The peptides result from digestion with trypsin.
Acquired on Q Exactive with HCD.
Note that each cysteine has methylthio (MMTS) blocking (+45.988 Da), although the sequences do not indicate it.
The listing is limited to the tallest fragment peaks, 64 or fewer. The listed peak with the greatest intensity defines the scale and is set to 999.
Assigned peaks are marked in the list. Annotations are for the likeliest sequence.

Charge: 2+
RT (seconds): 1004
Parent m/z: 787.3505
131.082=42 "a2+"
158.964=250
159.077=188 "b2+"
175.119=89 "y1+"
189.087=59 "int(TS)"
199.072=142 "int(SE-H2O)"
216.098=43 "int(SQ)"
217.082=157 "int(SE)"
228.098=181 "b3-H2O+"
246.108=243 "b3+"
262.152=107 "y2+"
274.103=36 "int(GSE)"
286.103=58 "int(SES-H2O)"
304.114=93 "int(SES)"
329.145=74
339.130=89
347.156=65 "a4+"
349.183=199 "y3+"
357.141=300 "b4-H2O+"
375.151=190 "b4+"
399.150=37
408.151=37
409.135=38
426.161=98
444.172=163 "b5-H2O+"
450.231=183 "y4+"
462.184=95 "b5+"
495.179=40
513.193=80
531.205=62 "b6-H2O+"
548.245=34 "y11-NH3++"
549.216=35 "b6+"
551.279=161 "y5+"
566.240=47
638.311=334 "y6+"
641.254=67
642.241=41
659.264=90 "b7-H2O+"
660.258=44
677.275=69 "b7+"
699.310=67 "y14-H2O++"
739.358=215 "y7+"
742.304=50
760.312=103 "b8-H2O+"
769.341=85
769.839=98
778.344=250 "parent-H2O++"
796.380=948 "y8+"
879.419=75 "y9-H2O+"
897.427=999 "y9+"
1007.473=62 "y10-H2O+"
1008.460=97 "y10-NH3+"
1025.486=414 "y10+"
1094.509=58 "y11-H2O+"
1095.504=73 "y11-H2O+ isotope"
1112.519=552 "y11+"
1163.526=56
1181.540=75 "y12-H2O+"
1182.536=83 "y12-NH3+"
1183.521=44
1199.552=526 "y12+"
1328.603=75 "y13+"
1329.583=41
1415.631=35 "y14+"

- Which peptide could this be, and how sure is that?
  TGSESSQTGTSTTSSR (99%)

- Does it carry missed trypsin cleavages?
  None present.